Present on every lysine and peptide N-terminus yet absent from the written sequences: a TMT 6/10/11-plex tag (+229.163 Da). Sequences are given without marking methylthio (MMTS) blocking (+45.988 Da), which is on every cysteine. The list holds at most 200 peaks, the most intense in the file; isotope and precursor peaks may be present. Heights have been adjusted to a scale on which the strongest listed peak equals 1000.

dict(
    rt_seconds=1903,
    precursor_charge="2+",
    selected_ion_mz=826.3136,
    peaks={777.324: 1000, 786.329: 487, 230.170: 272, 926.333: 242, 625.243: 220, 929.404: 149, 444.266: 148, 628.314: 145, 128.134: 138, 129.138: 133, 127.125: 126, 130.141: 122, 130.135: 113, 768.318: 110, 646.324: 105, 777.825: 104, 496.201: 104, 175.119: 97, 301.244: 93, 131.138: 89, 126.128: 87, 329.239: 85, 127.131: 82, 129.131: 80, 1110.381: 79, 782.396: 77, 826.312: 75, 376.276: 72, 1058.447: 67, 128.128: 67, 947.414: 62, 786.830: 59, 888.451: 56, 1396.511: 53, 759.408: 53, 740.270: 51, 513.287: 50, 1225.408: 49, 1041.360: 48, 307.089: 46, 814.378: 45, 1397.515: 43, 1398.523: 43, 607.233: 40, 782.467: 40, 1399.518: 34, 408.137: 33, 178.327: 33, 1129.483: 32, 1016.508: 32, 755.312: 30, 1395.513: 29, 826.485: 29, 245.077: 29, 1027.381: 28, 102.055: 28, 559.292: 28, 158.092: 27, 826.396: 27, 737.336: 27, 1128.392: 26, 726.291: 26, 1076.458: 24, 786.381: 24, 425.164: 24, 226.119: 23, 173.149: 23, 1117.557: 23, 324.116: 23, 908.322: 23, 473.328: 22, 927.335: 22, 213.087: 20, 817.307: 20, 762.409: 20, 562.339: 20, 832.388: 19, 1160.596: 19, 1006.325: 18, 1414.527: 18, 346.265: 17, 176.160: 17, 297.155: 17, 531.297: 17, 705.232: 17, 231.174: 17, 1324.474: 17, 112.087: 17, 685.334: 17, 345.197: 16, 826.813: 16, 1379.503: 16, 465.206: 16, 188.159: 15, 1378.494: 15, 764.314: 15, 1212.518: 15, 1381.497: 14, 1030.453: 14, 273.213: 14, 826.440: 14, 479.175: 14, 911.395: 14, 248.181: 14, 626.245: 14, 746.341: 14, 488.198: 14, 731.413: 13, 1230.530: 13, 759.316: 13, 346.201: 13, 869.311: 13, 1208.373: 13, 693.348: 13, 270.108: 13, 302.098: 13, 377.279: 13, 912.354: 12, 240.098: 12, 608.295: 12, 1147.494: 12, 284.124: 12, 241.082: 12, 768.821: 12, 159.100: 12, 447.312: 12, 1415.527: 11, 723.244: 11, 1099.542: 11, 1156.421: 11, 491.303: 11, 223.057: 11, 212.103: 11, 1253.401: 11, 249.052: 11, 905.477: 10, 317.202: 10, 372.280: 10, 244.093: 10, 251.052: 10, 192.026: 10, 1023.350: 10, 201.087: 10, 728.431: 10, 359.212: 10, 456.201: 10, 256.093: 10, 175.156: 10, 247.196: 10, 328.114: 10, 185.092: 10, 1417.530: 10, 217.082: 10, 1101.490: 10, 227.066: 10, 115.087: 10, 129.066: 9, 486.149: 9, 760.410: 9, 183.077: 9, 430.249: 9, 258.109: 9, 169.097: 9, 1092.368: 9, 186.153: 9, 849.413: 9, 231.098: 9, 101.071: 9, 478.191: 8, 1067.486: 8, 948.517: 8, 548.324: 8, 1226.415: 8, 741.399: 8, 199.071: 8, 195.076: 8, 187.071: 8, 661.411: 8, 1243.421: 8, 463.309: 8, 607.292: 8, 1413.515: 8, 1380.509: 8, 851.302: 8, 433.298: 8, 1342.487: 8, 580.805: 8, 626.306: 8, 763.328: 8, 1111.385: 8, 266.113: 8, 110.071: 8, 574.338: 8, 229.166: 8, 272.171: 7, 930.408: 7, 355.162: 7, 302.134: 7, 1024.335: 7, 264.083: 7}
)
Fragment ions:
175.119: y1 +R
324.116: y2 +C
425.164: y3 +T
496.201: y4 +A
625.243: y5 +E
740.270: y6 +D
869.311: y7 +E
926.333: y8 +G
1041.360: y9 +D
329.239: b1 +V
444.266: b2 +D
726.291: b4 +S(+79.97)D
912.354: b6 +GE
1027.381: b7 +D
1156.421: b8 +E
158.092: y1-NH3
307.089: y2-NH3
408.137: y3-NH3
478.191: y4-H2O
479.175: y4-NH3
607.233: y5-H2O
723.244: y6-NH3
851.302: y7-H2O
908.322: y8-H2O
1023.350: y9-H2O
1024.335: y9-NH3
1110.381: y10-H3PO4
1225.408: y11-H3PO4
513.287: b3-H3PO4
628.314: b4-H3PO4
685.334: b5-H3PO4
814.378: b6-H3PO4
929.404: b7-H3PO4
1058.447: b8-H3PO4
1129.483: b9-H3PO4
1230.530: b10-H3PO4
301.244: a1
777.324: p-H3PO4²⁺
817.307: p-H2O²⁺
826.312: p²⁺
183.077: internal EA-H2O
187.071: internal GE
201.087: internal EA
217.082: internal ED-CO
223.057: internal TC-CO
227.066: internal ED-H2O
245.077: internal ED
251.052: internal TC
284.124: internal EAT-H2O
302.098: internal DGE
302.134: internal EAT
102.055: immonium E
112.087: immonium R-NH3
230.170: tag ion
126.128: tag reporter
127.125: tag reporter
127.131: tag reporter
128.128: tag reporter
128.134: tag reporter
129.131: tag reporter
129.138: tag reporter
130.135: tag reporter
130.141: tag reporter
131.138: tag reporter
231.174: tag ion 13C
626.245: y5 13C
777.825: p-H3PO4²⁺ 13C
927.335: y8 13C
930.408: b7-H3PO4 13C
1111.385: y10-H3PO4 13C
1226.415: y11-H3PO4 13C
Candidate peptides:
1. VDS(+79.97)DGEDEATCR: secure
Mods: phosphorylation on S3
Calculated mass: 1650.6106 Da
Error: +1.3 ppm
Explained intensity: 63%
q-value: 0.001
Species: Mus musculus
Order not fixed by the main ion series: none

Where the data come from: The origin of the sample is Mus musculus. Recorded for this sample: strain: C57BL/6J; material: quadriceps muscle; extract: TiO2 phosphopeptide enrichment (acetyl-lysine flow-through); sex: male; mixed groups: young, aged, aged + Corylin, pooled reference. Cleavage enzyme: trypsin. Spectra from Orbitrap Fusion Lumos.